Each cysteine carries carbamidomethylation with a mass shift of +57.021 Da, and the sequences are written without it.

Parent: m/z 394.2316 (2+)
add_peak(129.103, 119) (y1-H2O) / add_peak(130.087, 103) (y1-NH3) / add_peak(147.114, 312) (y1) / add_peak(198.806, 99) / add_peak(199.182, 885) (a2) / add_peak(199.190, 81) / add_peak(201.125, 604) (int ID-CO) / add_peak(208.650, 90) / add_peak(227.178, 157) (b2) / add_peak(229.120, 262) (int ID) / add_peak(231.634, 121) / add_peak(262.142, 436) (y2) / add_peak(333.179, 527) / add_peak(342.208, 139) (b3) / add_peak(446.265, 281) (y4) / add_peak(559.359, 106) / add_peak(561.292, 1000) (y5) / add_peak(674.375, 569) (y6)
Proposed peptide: LIDAIDK (confidence 45%); alternatively LLDIADK (confidence 15%); alternatively IIDIADK (confidence 15%)

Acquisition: Taxonomy: Trichoplusia ni. Recorded for this sample: strain: High Five cells; material: purified recombinant human UBR4/KCMF1/CALM1 complex with copurified insect proteins; extract: HisTrap affinity and size-exclusion purification. Protease: trypsin. Instrument: Orbitrap Exploris 480; fragmentation: HCD.